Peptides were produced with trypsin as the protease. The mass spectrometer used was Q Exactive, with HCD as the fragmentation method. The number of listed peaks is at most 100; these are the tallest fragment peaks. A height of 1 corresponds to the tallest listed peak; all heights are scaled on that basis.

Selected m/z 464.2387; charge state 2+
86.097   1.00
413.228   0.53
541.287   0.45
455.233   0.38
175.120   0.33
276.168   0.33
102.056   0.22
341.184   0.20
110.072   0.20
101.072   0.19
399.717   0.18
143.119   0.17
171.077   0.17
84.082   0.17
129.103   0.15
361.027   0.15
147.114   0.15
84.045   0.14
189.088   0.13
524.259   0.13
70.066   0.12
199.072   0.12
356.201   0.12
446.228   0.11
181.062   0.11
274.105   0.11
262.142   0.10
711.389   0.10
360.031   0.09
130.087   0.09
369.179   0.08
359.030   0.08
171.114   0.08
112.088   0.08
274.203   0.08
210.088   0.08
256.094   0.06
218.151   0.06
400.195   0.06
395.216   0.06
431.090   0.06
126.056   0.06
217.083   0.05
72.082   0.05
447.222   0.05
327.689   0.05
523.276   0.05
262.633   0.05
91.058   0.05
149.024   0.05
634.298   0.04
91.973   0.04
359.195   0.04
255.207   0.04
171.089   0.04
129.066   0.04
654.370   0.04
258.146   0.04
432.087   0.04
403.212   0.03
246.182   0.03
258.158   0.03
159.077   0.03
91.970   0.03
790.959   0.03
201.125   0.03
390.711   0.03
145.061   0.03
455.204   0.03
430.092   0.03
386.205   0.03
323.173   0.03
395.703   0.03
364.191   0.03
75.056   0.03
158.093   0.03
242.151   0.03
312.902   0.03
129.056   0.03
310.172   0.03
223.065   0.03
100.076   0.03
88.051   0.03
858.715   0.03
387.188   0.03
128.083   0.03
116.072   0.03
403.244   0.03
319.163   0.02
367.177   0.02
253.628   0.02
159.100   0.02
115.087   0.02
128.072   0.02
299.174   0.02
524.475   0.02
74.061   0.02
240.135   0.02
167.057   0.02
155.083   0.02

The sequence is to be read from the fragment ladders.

A precursor at m/z 464.2387 with charge 2+ means a neutral mass of 926.463 Da.

y series | from C-terminus | start H2O + H+ (19.018):
y1 175.120: +156.102 = R
y2 276.168: +101.048 = T
y3 413.228: +137.060 = H
y4 541.287: +128.059 = Q
y5 654.370: +113.083 = L/I
y6 711.389: +57.019 = G
The last y ion falls 216.08 short of MH+, which corresponds to a mass that would fit C + L/I, or D + T, or E + S

b series, N-terminal residue first, counted from a proton (1.007):
b2 217.083: +216.076 = a mass that would fit C + L/I, or D + T, or E + S
b3 274.105: +57.022 = G
b4 387.188: +113.083 = L/I

Putting the steps together: (216.076 Da)GLQHTR. This is not a full sequence. Mass does not tell L from I, so L stands for either.

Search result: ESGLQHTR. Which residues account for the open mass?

216.076: ES, 216.075 by calculation
Peptide mass: 926.457 Da (calculated).

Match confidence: very high
Fragment matches: y1 (175.120), y2 (276.168), y3 (413.228), y4 (541.287), y5 (654.370), y5^2+ (327.689), y6 (711.389), y6^2+ (356.201), y7^2+ (399.717), b2 (217.083), b3 (274.105), b4 (387.188), y1-NH3 (158.093), y2-H2O (258.158), y3-H2O (395.216), y4-H2O (523.276), y4-NH3 (524.259), y4-H2O^2+ (262.142), y4-NH3^2+ (262.633), y7-H2O^2+ (390.711), b2-H2O (199.072), b3-H2O (256.094), b4-H2O (369.179), b6-H2O (634.298), a1 (102.056), a2 (189.088), a4 (359.195), parent-H2O^2+ (455.233), int GL-CO (143.119), int SG (145.061), int GL (171.114), int SGL-H2O (240.135), int LQ (242.151), int SGL (258.146), int GLQ (299.174), int QHT (367.177), int SGLQ (386.205), T immonium (74.061), E-H2O immonium (84.045), L/I immonium (86.097), Q immonium (101.072), H immonium (110.072), R-NH3 immonium (112.088)